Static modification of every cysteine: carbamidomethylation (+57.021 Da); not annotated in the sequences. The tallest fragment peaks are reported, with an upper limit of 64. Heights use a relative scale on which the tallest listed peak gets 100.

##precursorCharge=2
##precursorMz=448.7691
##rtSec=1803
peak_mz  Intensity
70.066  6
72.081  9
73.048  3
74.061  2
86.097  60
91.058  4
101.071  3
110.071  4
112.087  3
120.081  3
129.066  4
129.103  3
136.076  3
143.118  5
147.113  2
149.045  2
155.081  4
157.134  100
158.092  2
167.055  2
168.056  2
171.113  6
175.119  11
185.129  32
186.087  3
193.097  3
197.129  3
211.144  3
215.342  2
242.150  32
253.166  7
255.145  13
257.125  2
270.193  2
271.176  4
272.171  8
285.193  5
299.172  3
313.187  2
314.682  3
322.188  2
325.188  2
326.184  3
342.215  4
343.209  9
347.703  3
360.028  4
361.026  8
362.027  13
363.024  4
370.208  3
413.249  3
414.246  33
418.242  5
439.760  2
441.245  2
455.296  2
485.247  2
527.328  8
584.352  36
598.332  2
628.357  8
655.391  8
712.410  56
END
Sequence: ALGAGLAAPR (confident)
Mods: none; Chemical formula: C39H69N13O11; Calculated mass: 895.5240 Da; Backbone bonds with an ion: 9 of 9; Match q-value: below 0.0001; Protein match: NAD-dependent epimerase/dehydratase domain-containing protein (FRAAL6652, Q0RBB1); Location: 292-301; Precursor neutral mass: 895.524 Da; Residues the ladder does not order: none
Interpreted peaks: y(1) at 175.119, y(2) at 272.171, y(3) at 343.209, y(4) at 414.246, y(5) at 527.328, y(6) at 584.352, y(7) at 655.391, y(8) at 712.410, y(9)^2 at 413.249, b(2) at 185.129, b(3) at 242.150, b(4) at 313.187, b(5) at 370.208, y(1)-17 at 158.092, y(2)-17 at 255.145, y(3)-17 at 326.184, a(2) at 157.134, a(4) at 285.193, a(5) at 342.215, p-18^2 at 439.760, GA-28 internal at 101.071, GA internal at 129.066, LG-28 internal at 143.118, LG internal at 171.113, GAG internal at 186.087, LGAG internal at 299.172, P immonium at 70.066, L/I immonium at 86.097, R-17 immonium at 112.087

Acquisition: The sample was obtained from Frankia alni ACN14a. Recorded for this sample: strain: ACN14a. Protease for the digest: trypsin. For these measurements the instrument was Q Exactive.